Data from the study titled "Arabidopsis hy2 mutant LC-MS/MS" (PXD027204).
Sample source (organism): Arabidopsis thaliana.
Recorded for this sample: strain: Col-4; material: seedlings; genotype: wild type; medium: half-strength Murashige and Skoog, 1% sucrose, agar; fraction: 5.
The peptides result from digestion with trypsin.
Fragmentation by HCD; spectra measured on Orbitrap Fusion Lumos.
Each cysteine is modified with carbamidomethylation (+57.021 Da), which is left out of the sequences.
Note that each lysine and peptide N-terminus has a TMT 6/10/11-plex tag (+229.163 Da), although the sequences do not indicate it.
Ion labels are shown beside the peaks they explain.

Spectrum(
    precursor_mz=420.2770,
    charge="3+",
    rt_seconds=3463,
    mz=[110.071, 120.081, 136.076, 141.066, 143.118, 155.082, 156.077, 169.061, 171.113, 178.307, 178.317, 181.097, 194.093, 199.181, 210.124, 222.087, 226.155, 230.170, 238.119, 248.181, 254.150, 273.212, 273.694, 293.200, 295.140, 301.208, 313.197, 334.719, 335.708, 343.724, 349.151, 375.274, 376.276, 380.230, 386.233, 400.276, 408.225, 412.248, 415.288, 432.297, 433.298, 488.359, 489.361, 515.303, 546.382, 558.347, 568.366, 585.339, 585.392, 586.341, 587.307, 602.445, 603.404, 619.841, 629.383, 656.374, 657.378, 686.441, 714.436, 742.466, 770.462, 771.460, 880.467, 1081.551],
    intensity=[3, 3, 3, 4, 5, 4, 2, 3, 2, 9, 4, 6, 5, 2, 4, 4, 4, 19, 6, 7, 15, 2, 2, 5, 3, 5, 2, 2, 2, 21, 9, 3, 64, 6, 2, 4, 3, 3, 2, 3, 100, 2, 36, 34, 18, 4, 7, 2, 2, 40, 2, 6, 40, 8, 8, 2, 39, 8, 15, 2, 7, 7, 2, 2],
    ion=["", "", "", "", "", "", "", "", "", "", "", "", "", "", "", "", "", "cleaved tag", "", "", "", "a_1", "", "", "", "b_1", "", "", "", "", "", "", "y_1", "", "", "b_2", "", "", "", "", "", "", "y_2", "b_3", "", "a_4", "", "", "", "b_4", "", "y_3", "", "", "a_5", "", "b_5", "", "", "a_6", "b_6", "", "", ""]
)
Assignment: AVDAALIK - secure
Modifications: only the fixed ones
Formula: C52[13C]8H105N11[15N]2O15
Theoretical neutral mass: 1257.8062 Da
Mass error: +2.3 ppm
Matched intensity: 41%
Bonds covered: 7 of 7
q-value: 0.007
Order taken from the database: none